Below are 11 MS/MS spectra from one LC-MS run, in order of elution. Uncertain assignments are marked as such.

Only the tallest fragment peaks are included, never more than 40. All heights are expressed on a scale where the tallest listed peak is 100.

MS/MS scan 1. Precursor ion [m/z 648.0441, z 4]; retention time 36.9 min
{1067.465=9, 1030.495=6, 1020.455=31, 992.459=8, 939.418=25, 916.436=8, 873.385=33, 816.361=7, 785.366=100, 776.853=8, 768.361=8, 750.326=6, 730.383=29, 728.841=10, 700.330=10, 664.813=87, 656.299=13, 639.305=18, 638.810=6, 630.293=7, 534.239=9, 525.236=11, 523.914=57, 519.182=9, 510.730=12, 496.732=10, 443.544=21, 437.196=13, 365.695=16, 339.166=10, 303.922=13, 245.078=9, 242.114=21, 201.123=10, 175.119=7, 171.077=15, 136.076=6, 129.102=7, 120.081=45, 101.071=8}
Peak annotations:
175.119: y(1)
730.383: y(7)
365.695: y(7)^2+
1030.495: y(10)
664.813: y(13)^2+
443.544: y(13)^3+
700.330: y(14)^2+
728.841: y(15)^2+
785.366: y(16)^2+
523.914: y(16)^3+
816.361: b(9)
873.385: b(10)
437.196: b(10)^2+
1020.455: b(11)
510.730: b(11)^2+
656.299: y(13)-NH3^2+
776.853: y(16)-NH3^2+
992.459: a(11)
171.077: P[Oxidation]G internal
242.114: P[Oxidation]GA internal
339.166: P[Oxidation]GPA internal
101.071: imm(Q)
120.081: imm(F)
Interpretation: GEHGPP[Oxidation]GPAGFP[Oxidation]GAP[Oxidation]GQNGEP[Oxidation]GAKGER
Est. probability: 35%
Other possibilities: none close
Precursor neutral mass: 2588.147 Da

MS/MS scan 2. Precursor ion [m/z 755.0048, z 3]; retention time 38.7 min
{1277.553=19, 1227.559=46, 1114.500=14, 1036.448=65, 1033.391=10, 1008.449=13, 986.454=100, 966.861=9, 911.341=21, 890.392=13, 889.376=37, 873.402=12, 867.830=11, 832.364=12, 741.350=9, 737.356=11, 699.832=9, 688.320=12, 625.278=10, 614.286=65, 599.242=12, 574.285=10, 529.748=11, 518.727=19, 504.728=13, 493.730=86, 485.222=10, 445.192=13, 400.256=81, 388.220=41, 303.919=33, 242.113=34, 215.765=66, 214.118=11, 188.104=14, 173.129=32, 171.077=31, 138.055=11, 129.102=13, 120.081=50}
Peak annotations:
388.220: y(4)
574.285: y(6)
688.320: y(7)
873.402: y(9)
986.454: y(10)
493.730: y(10)^2+
1114.500: y(12)
1227.559: y(13)
614.286: y(13)^2+
832.364: b(9)
889.376: b(10)
445.192: b(10)^2+
1036.448: b(11)
518.727: b(11)^2+
1277.553: b(14)
129.102: y(1)-H2O
485.222: y(10)-NH3^2+
1008.449: a(11)
171.077: P[Oxidation]G internal
242.113: GP[Oxidation]A internal
599.242: P[Oxidation]GQNGE internal
120.081: imm(F)
Interpretation: GEHGPP[Oxidation]GP[Oxidation]AGFP[Oxidation]GAP[Oxidation]GQNGEP[Oxidation]GAK
Est. probability: 20%
Other possibilities: GEHGP[Oxidation]P[Oxidation]GPAGFP[Oxidation]GAP[Oxidation]GQNGEP[Oxidation]GAK (20%)
Positional isomers that this scan does not fully resolve.
Precursor neutral mass: 2261.993 Da

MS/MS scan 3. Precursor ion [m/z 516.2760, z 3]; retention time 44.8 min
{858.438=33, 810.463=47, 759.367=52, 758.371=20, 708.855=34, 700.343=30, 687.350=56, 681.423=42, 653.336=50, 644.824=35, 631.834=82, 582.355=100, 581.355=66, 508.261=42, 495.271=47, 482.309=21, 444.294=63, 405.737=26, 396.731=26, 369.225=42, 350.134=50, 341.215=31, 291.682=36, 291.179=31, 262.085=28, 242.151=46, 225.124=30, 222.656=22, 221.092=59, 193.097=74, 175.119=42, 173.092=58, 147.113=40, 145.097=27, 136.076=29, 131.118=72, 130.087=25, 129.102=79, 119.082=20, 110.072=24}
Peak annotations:
147.113: y(1)
653.336: y(10)^2+
242.151: b(2)
129.102: y(1)-H2O
130.087: y(1)-NH3
644.824: y(10)-NH3^2+
708.855: y(11)-NH3^2+
225.124: b(2)-NH3
Interpretation: LQTC[Carbamidomethyl]C[Carbamidomethyl]DK[Carbamyl]PLLKK
Est. probability: 20%
Other possibilities: LQTC[Carbamidomethyl]C[Carbamidomethyl]DKPLLK[Carbamyl]K (15%)
Positional isomers that this scan does not fully resolve.
Precursor neutral mass: 1545.806 Da

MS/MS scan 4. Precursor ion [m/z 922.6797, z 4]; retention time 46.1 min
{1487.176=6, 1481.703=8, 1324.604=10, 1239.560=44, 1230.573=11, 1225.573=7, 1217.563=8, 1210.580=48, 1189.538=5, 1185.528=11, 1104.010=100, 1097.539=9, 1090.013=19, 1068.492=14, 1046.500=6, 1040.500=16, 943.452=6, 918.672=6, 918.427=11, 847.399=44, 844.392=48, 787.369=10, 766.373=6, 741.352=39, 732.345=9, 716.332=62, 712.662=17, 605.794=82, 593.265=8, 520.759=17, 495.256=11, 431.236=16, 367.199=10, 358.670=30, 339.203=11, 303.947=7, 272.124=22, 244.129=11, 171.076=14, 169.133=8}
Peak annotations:
431.236: y(4)
716.332: y(7)
358.670: y(7)^2+
787.369: y(8)
844.392: y(9)
943.452: y(10)
520.759: y(11)^2+
1097.539: y(12)
1210.580: y(13)
605.794: y(13)^2+
1481.703: y(16)
741.352: y(16)^2+
1185.528: b(12)
593.265: b(12)^2+
847.399: b(18)^2+
1068.492: b(23)^2+
712.662: b(23)^3+
1104.010: b(24)^2+
1239.560: b(27)^2+
1324.604: b(29)^2+
732.345: y(16)-H2O^2+
918.427: parent-NH3^4+
171.076: P[Oxidation]G internal
272.124: P[Oxidation]GT internal
339.203: PAGL internal
367.199: P[Oxidation]GPV internal
495.256: P[Oxidation]GPVGA internal
918.672: parent-NH3^4+ iso1
Interpretation: DGAVGERGDRGDP[Oxidation]GPAGLP[Oxidation]GSQGAP[Oxidation]GTP[Oxidation]GPVGAP[Oxidation]GDAGQR
Est. probability: 35%
Other possibilities: none close
Precursor neutral mass: 3686.690 Da

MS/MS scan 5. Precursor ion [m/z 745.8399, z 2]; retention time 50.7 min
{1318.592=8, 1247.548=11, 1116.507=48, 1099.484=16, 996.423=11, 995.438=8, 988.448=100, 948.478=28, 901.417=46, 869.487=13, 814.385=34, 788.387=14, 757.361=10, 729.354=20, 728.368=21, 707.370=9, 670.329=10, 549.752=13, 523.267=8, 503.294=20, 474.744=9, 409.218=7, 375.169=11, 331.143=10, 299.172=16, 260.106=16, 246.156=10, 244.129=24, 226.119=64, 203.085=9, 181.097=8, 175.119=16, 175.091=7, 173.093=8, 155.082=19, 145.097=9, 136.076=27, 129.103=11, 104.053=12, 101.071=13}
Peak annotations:
175.119: y(1)
246.156: y(2)
409.218: y(3)
523.267: y(4)
670.329: y(5)
757.361: y(6)
814.385: y(7)
901.417: y(8)
988.448: y(9)
1116.507: y(10)
1247.548: y(11)
1318.592: y(12)
173.093: b(2)
244.129: b(3)
375.169: b(4)
1099.484: y(10)-NH3
549.752: y(10)-H2O^2+
155.082: b(2)-H2O
226.119: b(3)-H2O
145.097: a(2)
175.091: AM-CO internal
203.085: AM internal
260.106: MQ internal
331.143: AMQ internal
101.071: imm(Q)
104.053: imm(M)
136.076: imm(Y)
Interpretation: ATAMQSSGSFNYAR
Est. probability: 99%
Other possibilities: none close
Share of listed intensity explained: 75%; Precursor neutral mass: 1489.665 Da

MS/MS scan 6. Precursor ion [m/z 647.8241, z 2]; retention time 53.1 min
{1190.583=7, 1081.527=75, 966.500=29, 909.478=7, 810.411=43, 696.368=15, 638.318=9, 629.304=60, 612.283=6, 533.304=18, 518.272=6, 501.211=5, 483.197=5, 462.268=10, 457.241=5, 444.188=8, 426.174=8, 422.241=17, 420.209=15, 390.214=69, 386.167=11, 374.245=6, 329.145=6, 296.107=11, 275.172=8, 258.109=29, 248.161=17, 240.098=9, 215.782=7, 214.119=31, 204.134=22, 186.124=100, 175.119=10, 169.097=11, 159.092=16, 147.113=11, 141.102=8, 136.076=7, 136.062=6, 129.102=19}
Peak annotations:
175.119: y(1)
462.268: y(4)
533.304: y(5)
696.368: y(6)
810.411: y(7)
909.478: y(8)
966.500: y(9)
1081.527: y(10)
214.119: b(2)
329.145: b(3)
386.167: b(4)
186.124: a(2)
136.076: imm(Y)
Interpretation: NVN[Deamidated]GVNYASVTR
Est. probability: 99%
Other possibilities: none close
Share of listed intensity explained: 47%; Precursor neutral mass: 1293.634 Da

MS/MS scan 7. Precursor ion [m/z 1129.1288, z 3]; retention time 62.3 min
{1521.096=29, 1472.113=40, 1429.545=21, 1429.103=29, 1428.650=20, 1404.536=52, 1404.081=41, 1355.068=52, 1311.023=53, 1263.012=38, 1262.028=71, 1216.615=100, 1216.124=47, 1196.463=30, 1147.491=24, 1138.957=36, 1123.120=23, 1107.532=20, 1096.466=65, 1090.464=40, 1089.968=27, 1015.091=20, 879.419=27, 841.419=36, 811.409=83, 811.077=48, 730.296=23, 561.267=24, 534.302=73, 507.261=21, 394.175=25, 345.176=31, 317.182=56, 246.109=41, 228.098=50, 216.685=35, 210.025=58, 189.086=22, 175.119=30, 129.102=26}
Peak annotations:
175.119: y(1)
534.302: y(5)
879.419: y(8)
1138.957: y(19)^2+
1311.023: y(22)^2+
1404.081: y(23)^2+
1521.096: y(25)^2+
189.086: b(2)
246.109: b(3)
345.176: b(4)
1196.463: b(20)^2+
1089.968: y(19)-H3PO4^2+
1262.028: y(22)-H3PO4^2+
1355.068: y(23)-H3PO4^2+
1472.113: y(25)-H3PO4^2+
228.098: b(3)-H2O
561.267: b(6)-H2O
1147.491: b(20)-H3PO4^2+
317.182: a(4)
1096.466: parent-H3PO4^3+
1123.120: parent-H2O^3+
1090.464: y(19)-H3PO4^2+ iso1
Interpretation: STGVSFWTQDSDENEQERQS[Phospho]DTEDGSSKR
Est. probability: 55%
Other possibilities: STGVSFWTQDS[Phospho]DENEQERQSDTEDGSSKR (25%)
Positional isomers that this scan does not fully resolve.
Precursor neutral mass: 3384.365 Da

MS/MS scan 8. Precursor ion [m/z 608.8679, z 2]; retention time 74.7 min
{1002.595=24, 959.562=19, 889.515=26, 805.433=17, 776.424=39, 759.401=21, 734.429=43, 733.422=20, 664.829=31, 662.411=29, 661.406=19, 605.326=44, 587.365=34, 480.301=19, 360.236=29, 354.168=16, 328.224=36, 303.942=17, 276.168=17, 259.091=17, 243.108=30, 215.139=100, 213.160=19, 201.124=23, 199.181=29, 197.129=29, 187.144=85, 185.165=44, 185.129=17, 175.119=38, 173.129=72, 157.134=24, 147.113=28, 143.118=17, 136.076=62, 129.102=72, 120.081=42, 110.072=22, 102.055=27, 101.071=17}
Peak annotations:
175.119: y(1)
276.168: y(2)
605.326: y(5)
776.424: y(6)
889.515: y(7)
1002.595: y(8)
215.139: b(2)
328.224: b(3)
759.401: y(6)-NH3
197.129: b(2)-H2O
187.144: a(2)
102.055: imm(E)
Interpretation: TLLIK[Carbamyl]TVETR
Est. probability: 90%
Other possibilities: none close
Share of listed intensity explained: 37%; Precursor neutral mass: 1215.721 Da

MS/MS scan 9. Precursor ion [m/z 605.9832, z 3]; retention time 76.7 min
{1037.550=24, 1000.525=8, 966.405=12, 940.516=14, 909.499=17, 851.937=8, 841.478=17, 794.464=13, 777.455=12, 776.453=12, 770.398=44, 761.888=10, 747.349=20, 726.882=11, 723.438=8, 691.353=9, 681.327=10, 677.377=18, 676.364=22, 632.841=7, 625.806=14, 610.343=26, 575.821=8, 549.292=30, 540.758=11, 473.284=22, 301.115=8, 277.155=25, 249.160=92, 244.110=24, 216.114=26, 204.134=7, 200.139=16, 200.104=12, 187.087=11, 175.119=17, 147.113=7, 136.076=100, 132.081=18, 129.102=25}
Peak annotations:
175.119: y(1)
473.284: y(4)
610.343: y(5)
794.464: y(7)
909.499: y(8)
1037.550: y(9)
575.821: y(10)^2+
632.841: y(11)^2+
676.364: y(12)^2+
726.882: y(13)^2+
770.398: y(14)^2+
851.937: y(15)^2+
277.155: b(2)
761.888: y(14)-NH3^2+
249.160: a(2)
136.076: imm(Y)
Interpretation: LYSTSNIQDALHGQLR
Est. probability: 99%
Other possibilities: none close
Share of listed intensity explained: 56%; Precursor neutral mass: 1814.928 Da

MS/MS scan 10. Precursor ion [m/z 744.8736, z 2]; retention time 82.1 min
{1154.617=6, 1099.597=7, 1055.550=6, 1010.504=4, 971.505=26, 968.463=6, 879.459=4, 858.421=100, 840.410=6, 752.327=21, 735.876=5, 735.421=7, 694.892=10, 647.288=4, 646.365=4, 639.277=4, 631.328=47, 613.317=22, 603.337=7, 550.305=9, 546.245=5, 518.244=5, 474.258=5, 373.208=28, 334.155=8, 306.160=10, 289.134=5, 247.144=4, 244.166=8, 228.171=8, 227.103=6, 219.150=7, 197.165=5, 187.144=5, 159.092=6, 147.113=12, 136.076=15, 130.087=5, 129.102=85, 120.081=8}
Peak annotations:
147.113: y(1)
373.208: y(3)
474.258: y(4)
858.421: y(8)
971.505: y(9)
1099.597: y(10)
550.305: y(10)^2+
518.244: b(4)
631.328: b(5)
129.102: y(1)-H2O
130.087: y(1)-NH3
613.317: b(5)-H2O
603.337: a(5)
735.876: parent-H2O^2+
219.150: FV-CO internal
227.103: PE internal
228.171: VK internal
247.144: FV internal
120.081: imm(F)
Interpretation: C[Pyro-carbamidomethyl]FVKLPEGTTPEK
Est. probability: 70%
Other possibilities: none close
Precursor neutral mass: 1487.733 Da

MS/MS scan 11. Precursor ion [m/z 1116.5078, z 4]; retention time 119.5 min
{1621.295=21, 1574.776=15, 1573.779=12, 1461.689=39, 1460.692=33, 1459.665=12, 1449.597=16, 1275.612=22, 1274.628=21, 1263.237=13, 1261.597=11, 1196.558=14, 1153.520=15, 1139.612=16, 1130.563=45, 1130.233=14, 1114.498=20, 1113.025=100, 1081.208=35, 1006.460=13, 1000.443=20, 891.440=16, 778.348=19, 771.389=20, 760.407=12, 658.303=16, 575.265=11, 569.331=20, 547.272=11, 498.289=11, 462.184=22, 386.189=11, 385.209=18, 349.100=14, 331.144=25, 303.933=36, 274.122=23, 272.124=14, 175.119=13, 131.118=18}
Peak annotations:
175.119: y(1)
778.348: y(7)
891.440: y(8)
1006.460: y(9)
1153.520: y(10)
1000.443: y(17)^2+
1113.025: y(19)^2+
274.122: b(2)
331.144: b(3)
462.184: b(4)
575.265: b(5)
658.303: b(6)-H2O
771.389: b(7)-H2O
1459.665: b(26)-NH3^2+
547.272: a(5)
349.100: C[Carbamidomethyl]GM internal
Interpretation: LC[Carbamidomethyl]GMLTLSTGPFSAC[Carbamidomethyl]HEFLDPKPFLDDC[Carbamidomethyl]VFDLC[Carbamidomethyl]VTGGER with an M+1 precursor
Est. probability: 90%
Other possibilities: none close
Share of listed intensity explained: 42%; Precursor neutral mass: 4462.002 Da (M+1 peak)

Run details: The material is from Mus musculus. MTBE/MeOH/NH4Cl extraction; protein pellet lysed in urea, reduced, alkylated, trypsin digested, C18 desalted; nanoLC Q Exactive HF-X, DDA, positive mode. Proteins were cut into peptides with trypsin. Spectra were recorded on Q Exactive HF-X using HCD fragmentation.